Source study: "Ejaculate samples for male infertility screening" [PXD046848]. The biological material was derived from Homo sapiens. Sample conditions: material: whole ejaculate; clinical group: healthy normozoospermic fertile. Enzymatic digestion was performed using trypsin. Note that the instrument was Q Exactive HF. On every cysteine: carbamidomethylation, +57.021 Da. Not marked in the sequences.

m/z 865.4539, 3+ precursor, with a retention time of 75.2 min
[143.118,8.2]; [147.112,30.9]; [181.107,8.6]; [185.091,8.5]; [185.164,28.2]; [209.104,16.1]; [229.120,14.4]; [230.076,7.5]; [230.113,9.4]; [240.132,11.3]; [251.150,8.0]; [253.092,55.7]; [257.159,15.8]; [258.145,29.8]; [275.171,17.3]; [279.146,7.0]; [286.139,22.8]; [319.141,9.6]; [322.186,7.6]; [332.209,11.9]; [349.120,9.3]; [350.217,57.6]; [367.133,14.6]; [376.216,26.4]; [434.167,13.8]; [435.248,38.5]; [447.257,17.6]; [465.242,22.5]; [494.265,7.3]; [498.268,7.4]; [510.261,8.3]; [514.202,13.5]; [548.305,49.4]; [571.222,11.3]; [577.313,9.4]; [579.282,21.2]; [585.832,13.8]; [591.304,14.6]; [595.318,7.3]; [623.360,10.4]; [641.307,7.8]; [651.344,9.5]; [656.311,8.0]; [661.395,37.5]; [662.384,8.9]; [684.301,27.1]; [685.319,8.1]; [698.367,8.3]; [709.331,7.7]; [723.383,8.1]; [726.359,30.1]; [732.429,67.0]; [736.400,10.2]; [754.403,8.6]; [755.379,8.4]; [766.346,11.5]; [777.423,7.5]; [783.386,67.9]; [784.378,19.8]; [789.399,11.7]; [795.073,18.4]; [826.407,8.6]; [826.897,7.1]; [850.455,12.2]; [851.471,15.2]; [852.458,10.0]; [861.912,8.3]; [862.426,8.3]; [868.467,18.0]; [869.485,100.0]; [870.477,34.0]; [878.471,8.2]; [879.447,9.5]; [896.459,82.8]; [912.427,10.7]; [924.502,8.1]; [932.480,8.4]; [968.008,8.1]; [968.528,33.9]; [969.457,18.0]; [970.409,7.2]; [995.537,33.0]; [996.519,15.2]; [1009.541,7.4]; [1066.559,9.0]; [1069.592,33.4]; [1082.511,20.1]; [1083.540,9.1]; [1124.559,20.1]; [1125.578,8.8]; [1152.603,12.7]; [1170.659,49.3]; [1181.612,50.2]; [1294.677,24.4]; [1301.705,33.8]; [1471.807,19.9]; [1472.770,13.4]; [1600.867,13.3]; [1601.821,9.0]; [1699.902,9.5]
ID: not identified
Precursor neutral mass: 2593.340 Da